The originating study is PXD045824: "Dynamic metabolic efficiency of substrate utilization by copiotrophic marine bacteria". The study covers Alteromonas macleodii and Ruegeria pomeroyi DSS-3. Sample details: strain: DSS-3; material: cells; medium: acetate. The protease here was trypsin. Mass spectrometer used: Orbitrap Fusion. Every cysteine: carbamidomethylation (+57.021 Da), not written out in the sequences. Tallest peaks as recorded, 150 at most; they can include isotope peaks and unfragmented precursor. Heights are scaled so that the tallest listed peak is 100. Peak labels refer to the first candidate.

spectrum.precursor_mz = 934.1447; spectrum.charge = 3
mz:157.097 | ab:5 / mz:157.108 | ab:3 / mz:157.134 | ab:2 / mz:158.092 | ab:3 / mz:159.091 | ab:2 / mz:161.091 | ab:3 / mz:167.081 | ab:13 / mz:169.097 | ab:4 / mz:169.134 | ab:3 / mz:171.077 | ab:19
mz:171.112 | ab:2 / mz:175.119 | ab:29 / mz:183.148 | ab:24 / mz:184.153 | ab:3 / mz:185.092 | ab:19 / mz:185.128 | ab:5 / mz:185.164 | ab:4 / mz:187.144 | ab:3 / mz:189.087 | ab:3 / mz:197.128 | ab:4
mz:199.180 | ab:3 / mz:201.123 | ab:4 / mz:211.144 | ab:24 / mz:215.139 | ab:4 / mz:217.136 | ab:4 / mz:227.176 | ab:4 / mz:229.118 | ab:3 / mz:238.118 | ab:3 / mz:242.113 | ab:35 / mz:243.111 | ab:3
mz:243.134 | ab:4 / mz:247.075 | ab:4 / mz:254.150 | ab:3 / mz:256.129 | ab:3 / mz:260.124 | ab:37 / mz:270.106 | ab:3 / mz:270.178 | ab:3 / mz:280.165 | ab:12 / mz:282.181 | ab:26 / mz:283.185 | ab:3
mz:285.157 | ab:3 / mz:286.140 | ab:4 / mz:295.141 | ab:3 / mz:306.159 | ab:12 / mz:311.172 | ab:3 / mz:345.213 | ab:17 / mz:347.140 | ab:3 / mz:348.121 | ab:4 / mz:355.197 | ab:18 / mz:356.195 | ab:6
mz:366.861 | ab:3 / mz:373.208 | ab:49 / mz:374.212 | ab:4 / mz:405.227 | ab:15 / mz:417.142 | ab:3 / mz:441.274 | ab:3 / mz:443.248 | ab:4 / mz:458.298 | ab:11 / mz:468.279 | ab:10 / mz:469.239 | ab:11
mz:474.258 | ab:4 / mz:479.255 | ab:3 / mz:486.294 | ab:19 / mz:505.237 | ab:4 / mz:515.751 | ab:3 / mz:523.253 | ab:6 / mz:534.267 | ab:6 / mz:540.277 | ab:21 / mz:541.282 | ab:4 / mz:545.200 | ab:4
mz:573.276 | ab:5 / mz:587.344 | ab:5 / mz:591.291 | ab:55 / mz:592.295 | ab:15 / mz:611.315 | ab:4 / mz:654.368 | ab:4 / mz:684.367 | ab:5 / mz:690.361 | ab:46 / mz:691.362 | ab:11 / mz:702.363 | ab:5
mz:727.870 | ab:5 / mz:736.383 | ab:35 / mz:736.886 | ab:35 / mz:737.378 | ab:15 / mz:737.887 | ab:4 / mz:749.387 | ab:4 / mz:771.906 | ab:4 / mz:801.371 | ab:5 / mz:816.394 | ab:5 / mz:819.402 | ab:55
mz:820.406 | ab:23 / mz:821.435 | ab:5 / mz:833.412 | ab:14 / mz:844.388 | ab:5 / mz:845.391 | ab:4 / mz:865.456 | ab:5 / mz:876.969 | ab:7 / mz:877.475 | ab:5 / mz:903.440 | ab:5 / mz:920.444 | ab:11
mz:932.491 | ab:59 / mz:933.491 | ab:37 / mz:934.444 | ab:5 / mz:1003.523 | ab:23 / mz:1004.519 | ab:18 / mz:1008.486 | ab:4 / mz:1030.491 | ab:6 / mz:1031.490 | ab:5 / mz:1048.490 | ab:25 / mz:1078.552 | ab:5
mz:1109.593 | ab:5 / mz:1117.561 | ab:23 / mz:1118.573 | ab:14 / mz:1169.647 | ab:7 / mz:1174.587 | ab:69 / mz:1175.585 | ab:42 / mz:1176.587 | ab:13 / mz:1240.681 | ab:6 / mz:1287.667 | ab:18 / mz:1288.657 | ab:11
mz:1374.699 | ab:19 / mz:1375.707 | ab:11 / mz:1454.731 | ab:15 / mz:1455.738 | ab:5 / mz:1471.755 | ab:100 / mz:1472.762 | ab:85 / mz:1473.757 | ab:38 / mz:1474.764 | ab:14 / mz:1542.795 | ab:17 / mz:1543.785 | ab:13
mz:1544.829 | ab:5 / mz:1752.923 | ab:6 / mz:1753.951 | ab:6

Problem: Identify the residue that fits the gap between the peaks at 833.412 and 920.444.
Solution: The observed gap, 87.032, agrees with the residue mass of serine (S), 87.032.

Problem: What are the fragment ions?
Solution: 175.119 is y1 +R; 306.159 is y2 +M; 405.227 is y3 +V; 534.267 is y4 +E; 591.291 is y5 +G; 690.361 is y6 +V; 819.402 is y7 +E; 932.491 is y8 +L; 1003.523 is y9 +A; 1117.561 is y10 +N; 1174.587 is y11 +G; 1287.667 is y12 +L; 1374.699 is y13 +S; 1471.755 is y14 +P; 736.383 is y14^2; 1542.795 is y15 +A; 771.906 is y15^2; 1752.923 is y17 +PL; 876.969 is y17^2; 189.087 is b2 +TS; 260.124 is b3 +A; 373.208 is b4 +L; 486.294 is b5 +I; 587.344 is b6 +T; 702.363 is b7 +D; 833.412 is b8 +M; 920.444 is b9 +S; 1048.490 is b10 +Q; 157.108 is y1-H2O; 158.092 is y1-NH3; 573.276 is y5-H2O; 1454.731 is y14-NH3; 727.870 is y14-NH3^2; 171.077 is b2-H2O; 242.113 is b3-H2O; 355.197 is b4-H2O; 468.279 is b5-H2O; 1030.491 is b10-H2O; 161.091 is a2; 345.213 is a4; 458.298 is a5; 157.097 is int VG; 157.134 is int AL-CO; 167.081 is int PS-H2O; 169.097 is int AP; 171.112 is int LG; 183.148 is int PL-CO; 185.092 is int PS; 185.128 is int AL; 187.144 is int IT-CO; 197.128 is int IT-H2O; 199.180 is int LI-CO; 201.123 is int SL; 211.144 is int PL; 215.139 is int IT; 227.176 is int LI; 229.118 is int EV; 238.118 is int APS-H2O; 243.134 is int LE; 247.075 is int DM; 256.129 is int APS; 282.181 is int PLA; 285.157 is int LGN; 286.140 is int EVG; 347.140 is int MSQ; 348.121 is int TDM; 356.195 is int LGNA; 443.248 is int LITD; 469.239 is int PSLGN; 540.277 is int PSLGNA; 184.153 is int PL-CO 13C; 283.185 is int PLA 13C; 374.212 is b4 13C; 541.282 is int PSLGNA 13C; 592.295 is y5 13C; 691.362 is y6 13C; 736.886 is y14^2 13C; 820.406 is y7 13C; 877.475 is y17^2 13C; 933.491 is y8 13C; 1004.519 is y9 13C; 1031.490 is b10-H2O 13C; 1118.573 is y10 13C; 1175.585 is y11 13C; 1176.587 is y11 13C2; 1375.707 is y13 13C; 1455.738 is y14-NH3 13C; 1472.762 is y14 13C; 1473.757 is y14 13C2; 1474.764 is y14 13C3

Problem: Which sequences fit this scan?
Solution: TSALITDMSQPLAPSLGNALEVGEVMR
Assignment confidence: 99%

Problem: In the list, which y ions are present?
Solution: y1, y2, y3, y4, y5, y6, y7, y8, y9, y10, y11, y12, y13, y14, y15 and y17.

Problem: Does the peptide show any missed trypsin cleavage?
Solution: Missed cleavages: none.

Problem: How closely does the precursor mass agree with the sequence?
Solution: The expected m/z is 934.1455, making the error -0.9 ppm.

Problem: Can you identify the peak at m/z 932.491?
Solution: The annotation at m/z 932.491 is y8, which stands for the last 8 residues (LEVGEVMR), charge 1+.